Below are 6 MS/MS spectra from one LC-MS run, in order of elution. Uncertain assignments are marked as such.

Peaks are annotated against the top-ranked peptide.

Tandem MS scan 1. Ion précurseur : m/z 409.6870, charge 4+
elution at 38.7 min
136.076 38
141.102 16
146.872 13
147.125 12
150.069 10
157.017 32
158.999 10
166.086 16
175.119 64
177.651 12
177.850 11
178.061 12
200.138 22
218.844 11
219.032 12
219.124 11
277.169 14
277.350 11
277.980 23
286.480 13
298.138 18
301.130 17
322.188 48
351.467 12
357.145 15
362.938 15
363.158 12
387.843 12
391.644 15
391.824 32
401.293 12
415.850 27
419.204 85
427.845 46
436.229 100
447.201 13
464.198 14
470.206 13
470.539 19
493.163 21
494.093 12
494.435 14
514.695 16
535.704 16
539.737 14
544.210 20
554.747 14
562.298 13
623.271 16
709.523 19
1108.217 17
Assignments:
- y1, 175.119
- y2, 322.188
- y3, 436.229
- y9^2, 554.747
- y10^2, 623.271
- y10^3, 415.850
- y11^3, 470.206
- b6^2, 391.644
- b9^2, 544.210
- y3-NH3, 419.204
- b9-NH3^2, 535.704
- a2, 200.138
- internal YH, 301.130
- immonium Y, 136.076
- y11^3 13C, 470.539
Top hit: NLYHSEAFSINFR + a calcium ion in place of two protons (+37.947 Da) (site open) (confidence 90%)
Species: Bos taurus

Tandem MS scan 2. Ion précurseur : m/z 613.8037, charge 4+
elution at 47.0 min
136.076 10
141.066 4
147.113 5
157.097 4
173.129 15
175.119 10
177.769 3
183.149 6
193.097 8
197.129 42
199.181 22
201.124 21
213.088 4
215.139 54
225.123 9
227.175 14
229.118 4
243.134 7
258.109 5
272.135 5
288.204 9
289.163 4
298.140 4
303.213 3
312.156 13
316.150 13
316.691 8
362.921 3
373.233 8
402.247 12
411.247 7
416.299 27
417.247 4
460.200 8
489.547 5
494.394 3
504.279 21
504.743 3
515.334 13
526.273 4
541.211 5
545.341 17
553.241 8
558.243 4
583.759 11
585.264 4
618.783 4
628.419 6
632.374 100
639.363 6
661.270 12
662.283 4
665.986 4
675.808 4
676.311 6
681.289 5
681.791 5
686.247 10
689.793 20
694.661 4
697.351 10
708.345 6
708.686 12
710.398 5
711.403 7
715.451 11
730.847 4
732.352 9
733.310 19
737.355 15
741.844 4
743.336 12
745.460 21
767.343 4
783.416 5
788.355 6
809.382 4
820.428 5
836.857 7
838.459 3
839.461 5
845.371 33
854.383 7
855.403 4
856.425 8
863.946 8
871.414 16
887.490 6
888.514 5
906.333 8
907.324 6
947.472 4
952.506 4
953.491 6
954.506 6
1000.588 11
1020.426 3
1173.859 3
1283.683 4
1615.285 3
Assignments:
- y1, 147.113
- y2, 303.213
- y3, 416.299
- y4, 545.341
- y5, 632.374
- y5^2, 316.691
- y6, 745.460
- y6^2, 373.233
- y12^2, 741.844
- y18^3, 708.345
- y19^3, 737.355
- b2, 243.134
- y16-NH3^2, 947.472
- b2-H2O, 225.123
- b3-H2O, 312.156
- b9-H2O, 952.506
- a2, 215.139
- internal DIS-H2O, 298.140
- internal DIS, 316.150
Top hit: EISPDTTLLDLQNNDISELRK with a calcium ion in place of two protons (+37.947 Da) (unlocalised) (confidence 40%)

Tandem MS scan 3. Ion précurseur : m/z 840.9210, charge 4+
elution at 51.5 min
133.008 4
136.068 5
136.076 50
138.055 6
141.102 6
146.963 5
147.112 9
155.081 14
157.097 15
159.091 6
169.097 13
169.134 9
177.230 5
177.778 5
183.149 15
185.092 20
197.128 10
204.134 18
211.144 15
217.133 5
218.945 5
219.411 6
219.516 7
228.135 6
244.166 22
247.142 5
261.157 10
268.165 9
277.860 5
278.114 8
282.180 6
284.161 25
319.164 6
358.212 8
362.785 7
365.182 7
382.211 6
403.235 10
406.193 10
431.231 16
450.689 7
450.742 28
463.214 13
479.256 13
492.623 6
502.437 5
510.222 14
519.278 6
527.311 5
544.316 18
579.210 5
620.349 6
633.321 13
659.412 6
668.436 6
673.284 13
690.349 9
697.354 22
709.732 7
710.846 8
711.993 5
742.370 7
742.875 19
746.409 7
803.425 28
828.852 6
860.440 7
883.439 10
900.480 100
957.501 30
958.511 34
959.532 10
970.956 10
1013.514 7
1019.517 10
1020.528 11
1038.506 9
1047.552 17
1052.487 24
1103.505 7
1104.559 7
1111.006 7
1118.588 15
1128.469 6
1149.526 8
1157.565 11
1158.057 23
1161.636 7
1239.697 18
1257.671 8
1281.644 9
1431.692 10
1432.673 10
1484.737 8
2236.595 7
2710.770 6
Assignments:
- y1, 147.112
- y2, 204.134
- y3, 319.164
- y4, 406.193
- y5, 519.278
- y6, 633.321
- y7, 746.409
- y8, 803.425
- y9, 900.480
- y9^2, 450.742
- y10, 1047.552
- y12, 1257.671
- b2, 185.092
- b3, 284.161
- b4, 431.231
- b5, 544.316
- b12, 1431.692
- b17^2, 970.956
- b18^2, 1052.487
- b20^2, 1157.565
- y12-H2O^2, 620.349
- a2, 157.097
- a4, 403.235
- internal PG, 155.081
- internal PV-CO, 169.134
- internal PL-CO, 183.149
- internal PV, 197.128
- internal PL, 211.144
- internal IN, 228.135
- internal VF, 247.142
- internal PGI, 268.165
- internal PLF, 358.212
- internal PGIN, 382.211
- internal PGPEE, 510.222
- internal PGPEEY, 673.284
- immonium Y, 136.076
- b20^2 13C, 1158.057
Top hit: SPVFLYEDHTGK[Carbamidomethyl]PGPEEYPLFPGINLSDGK (confidence 40%); or SPVFLYEDH[Carbamidomethyl]TGKPGPEEYPLFPGINLSDGK (confidence 20%); or SPVFLYE[Carbamidomethyl]DHTGKPGPEEYPLFPGINLSDGK (confidence 5%)

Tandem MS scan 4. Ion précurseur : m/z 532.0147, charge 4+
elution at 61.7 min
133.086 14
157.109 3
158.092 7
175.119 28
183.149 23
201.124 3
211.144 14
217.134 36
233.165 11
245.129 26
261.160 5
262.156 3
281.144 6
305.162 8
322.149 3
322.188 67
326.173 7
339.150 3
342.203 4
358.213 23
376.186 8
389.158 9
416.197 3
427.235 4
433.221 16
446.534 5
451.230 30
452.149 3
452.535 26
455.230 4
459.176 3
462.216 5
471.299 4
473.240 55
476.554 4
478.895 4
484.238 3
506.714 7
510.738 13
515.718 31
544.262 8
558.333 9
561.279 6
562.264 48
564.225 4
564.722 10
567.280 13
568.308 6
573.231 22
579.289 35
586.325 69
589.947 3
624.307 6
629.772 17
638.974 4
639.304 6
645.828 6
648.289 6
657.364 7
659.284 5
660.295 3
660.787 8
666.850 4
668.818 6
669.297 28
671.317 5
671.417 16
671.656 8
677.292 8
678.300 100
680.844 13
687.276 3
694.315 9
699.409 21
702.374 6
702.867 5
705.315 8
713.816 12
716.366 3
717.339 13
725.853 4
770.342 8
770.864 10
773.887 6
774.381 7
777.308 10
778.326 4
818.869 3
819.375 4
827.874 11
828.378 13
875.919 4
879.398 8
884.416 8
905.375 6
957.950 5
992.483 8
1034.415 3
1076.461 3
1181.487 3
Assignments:
- y1, 175.119
- y2, 322.188
- y3, 451.230
- y4, 579.289
- y5, 694.315
- y8, 879.398
- y9, 992.483
- y10^2, 573.231
- y11^2, 629.772
- y12^2, 678.300
- y13^2, 713.816
- y15^2, 827.874
- y16^2, 884.416
- y17^2, 957.950
- b2, 211.144
- b3, 358.213
- b4, 471.299
- b5, 586.325
- b6, 699.409
- y1-H2O, 157.109
- y1-NH3, 158.092
- y2-NH3, 305.162
- y3-H2O, 433.221
- y4-H2O, 561.279
- y4-NH3, 562.264
- y4-H2O^2, 281.144
- y5-NH3, 677.292
- y5-NH3^2, 339.150
- y10-H2O^2, 564.225
- y10-NH3^2, 564.722
- y12-H2O^2, 669.297
- y15-H2O^2, 818.869
- b5-H2O, 568.308
- a2, 183.149
- a5, 558.333
- a6, 671.417
- internal PF-CO, 217.134
- internal FL-CO, 233.165
- internal PF, 245.129
- internal FL, 261.160
- internal LDI, 342.203
- internal FLD, 376.186
- internal PFLD, 473.240
- internal PFLDIA, 657.364
- y15-H2O^2 13C, 819.375
- y15^2 13C, 828.378
Top hit: LPFLDIAPLDIGGADQEFR with a calcium ion in place of two protons (+37.947 Da) (unlocalised) (confidence 90%)
Species: Mus musculus

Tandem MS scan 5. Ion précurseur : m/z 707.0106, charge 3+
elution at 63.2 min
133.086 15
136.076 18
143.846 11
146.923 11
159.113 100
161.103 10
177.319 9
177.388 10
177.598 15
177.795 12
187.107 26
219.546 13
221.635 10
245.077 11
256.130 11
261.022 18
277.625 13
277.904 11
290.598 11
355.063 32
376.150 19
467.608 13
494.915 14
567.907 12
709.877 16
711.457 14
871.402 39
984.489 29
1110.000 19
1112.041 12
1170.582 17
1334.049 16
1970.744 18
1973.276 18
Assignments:
- y6, 871.402
- y7, 984.489
- y9, 1170.582
- b2, 187.107
- b3-H2O, 256.130
- a2, 159.113
- internal YPD, 376.150
- immonium Y, 136.076
Top hit: SVSSVDELMSVLYPDYWK via the M+1 peak (confidence 60%)

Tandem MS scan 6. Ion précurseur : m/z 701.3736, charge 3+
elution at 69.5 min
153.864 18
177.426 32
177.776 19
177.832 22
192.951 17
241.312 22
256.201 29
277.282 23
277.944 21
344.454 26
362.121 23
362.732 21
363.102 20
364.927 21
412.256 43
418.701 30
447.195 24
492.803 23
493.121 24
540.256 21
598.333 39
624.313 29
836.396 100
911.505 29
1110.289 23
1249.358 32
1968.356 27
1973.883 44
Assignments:
- y5, 624.313
- y7, 836.396
- y7^2, 418.701
- b3, 412.256
- b4, 598.333
- b7, 911.505
- a2, 256.201
Top hit: [Carbamidomethyl]-LIQWLEAEIIPDGWFSK (confidence 40%)

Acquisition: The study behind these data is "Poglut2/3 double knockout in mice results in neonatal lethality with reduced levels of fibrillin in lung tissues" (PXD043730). Taxon: Mus musculus. The protease here was trypsin. How were the spectra acquired? On Q Exactive, using HCD.